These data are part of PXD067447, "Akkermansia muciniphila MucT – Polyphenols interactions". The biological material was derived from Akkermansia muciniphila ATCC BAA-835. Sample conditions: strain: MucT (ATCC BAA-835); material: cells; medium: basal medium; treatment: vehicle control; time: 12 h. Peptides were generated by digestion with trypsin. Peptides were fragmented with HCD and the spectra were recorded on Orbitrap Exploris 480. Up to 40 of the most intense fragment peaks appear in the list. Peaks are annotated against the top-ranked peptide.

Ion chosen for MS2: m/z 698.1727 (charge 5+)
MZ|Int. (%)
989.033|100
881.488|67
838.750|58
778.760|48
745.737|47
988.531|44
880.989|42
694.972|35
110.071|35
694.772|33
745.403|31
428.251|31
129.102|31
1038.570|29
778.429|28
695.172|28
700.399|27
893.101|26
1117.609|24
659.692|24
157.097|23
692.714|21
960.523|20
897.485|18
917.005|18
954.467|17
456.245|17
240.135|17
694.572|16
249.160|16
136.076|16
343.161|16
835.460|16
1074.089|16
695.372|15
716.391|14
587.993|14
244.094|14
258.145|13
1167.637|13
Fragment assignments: 989.033 (b(19)++), 659.692 (b(19)+++), 835.460 (b(8)-NH3), 694.572 (p-H2O^5), 694.772 (p-NH3^5), 110.071 (immonium H), 694.972 (p-NH3^5 iso1), 695.172 (p-NH3^5 iso2), 695.372 (p-NH3^5 iso3)
Ranked matches:
1) HTGLKTLTEIAGIRPSDSVNHAGFLNAAHVGFR: 60%
Neutral mass: 3485.827 Da